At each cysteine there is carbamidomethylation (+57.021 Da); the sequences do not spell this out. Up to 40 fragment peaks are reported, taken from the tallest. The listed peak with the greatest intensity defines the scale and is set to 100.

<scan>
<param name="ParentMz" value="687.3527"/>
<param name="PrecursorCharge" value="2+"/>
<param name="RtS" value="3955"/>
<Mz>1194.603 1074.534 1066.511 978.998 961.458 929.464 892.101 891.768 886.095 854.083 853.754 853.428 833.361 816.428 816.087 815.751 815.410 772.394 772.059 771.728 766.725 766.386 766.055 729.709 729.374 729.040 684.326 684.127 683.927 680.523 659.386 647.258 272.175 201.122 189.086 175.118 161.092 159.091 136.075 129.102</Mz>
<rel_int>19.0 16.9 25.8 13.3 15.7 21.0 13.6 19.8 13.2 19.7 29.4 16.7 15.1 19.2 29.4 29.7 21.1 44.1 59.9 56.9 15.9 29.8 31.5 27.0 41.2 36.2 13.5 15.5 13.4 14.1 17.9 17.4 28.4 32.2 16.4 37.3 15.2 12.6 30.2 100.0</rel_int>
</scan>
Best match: WIIKDDAEVER - medium
Neutral mass: 1372.691 Da
Peak annotations: y(1) = 175.12 | a(2) = 272.18 | y(9) = 1074.53 | y(8) = 961.46 | y(7) = 833.36 | immonium W = 159.09

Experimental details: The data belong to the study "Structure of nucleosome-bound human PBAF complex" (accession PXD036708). The sample was obtained from Homo sapiens. Experimental condition: strain: Expi293F; material: purified recombinant PBAF complex bound to acetylated nucleosome; treatment: DSS cross-linking with ADP-BeF3. Proteins were subjected to digestion with trypsin. Instrument: Q Exactive (fragmentation by HCD).